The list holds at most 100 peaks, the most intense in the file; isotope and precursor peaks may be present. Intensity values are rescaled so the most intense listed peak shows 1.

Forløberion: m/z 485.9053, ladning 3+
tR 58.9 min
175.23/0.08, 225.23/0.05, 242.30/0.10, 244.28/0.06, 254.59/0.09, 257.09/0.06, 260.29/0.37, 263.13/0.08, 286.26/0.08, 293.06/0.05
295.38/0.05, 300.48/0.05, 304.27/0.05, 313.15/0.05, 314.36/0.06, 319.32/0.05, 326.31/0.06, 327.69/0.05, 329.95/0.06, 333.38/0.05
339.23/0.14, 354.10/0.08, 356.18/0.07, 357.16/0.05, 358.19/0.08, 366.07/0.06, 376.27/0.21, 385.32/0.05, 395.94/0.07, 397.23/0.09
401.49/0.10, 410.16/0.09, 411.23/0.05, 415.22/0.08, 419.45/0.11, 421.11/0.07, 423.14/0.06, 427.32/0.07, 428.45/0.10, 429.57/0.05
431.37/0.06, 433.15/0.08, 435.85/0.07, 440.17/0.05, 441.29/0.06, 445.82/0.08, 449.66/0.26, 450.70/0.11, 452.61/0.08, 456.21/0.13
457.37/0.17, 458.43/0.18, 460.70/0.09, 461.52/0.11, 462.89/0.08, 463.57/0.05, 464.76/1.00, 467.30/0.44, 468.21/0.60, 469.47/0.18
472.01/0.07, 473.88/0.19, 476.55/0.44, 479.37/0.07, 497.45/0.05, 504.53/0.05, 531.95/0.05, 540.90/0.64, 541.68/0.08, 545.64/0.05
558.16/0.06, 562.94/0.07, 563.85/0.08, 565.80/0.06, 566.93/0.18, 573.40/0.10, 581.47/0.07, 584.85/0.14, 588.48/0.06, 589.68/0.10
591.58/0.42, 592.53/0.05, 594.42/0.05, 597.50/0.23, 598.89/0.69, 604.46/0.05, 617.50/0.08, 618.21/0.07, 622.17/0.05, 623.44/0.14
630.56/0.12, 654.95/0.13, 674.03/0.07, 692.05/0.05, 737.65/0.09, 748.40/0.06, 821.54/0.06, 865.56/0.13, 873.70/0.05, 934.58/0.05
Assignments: 260.29: y2 +IK; 591.58: y5 +SED; 410.16: y7^2 +KV; 467.30: y8^2 +D; 540.90: y9^2 +F; 597.50: y10^2 +L; 654.95: y11^2 +D; 263.13: b2 +M[+15.9949]D; 376.27: b3 +L; 865.56: b7; 476.55: b8^2 +S; 598.89: b10^2 +ED; 242.30: y2-18; 573.40: y5-18; 592.53: y5 isotope
Peptide: M[+15.9949]DLFDKVSEDIK (confident, 99%)
Chemical formula: C63H102N14O23S
Monoisotopic mass: 1454.6963 Da
Precursor mass error: -1.5 ppm
Intensity explained: 33%

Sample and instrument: The biological material was derived from Bacteroides thetaiotaomicron. Protease: trypsin. Acquisition: CID on LTQ Orbitrap Classic. Fragment tolerance: 0.5 m/z.